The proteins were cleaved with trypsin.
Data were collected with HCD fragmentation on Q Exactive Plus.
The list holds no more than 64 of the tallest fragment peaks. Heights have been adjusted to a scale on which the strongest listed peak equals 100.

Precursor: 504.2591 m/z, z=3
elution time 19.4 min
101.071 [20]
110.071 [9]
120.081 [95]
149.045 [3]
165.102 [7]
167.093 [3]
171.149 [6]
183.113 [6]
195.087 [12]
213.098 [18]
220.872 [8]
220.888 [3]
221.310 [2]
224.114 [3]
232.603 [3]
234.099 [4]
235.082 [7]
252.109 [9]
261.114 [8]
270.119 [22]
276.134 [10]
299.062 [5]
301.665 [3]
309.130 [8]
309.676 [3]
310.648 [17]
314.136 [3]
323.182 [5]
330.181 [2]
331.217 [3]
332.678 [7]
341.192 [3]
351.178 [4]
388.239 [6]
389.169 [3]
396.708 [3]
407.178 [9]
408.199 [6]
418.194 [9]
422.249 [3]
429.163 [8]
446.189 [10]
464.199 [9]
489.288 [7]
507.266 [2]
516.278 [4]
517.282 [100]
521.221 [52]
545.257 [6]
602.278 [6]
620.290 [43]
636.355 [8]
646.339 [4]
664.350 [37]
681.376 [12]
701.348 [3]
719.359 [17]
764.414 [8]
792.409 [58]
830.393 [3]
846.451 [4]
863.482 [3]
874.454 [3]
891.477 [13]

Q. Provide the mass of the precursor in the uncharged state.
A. 1509.755 Da. Working: subtract the proton mass 1.00728 from the m/z, then multiply by 3.

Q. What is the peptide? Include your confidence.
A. (tmt)-TGEFQVVGGHGHG (prob. 99%)

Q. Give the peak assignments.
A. b3 at 517.28, immonium F at 120.08, b5 at 792.41, y6 at 521.22, y7 at 620.29, b4 at 664.35, y3 at 270.12, immonium Q at 101.07, y2 at 213.10, y7++ at 310.65, y8 at 719.36, b6 at 891.48, y2-H2O at 195.09, int. FQ at 276.13, y4 at 407.18, y3-H2O at 252.11, y5 at 464.20, immonium H at 110.07, a5 at 764.41, y6++ at 261.11, a4 at 636.36, int. GGHG at 309.13, a3 at 489.29, b2 at 388.24, int. VGGH at 351.18, b4-H2O at 646.34, a6 at 863.48, y5++ at 232.60, y9-NH3 at 830.39, b1 at 331.22, b6-NH3 at 874.45, y4-H2O at 389.17

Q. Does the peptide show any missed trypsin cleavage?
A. No missed cleavages.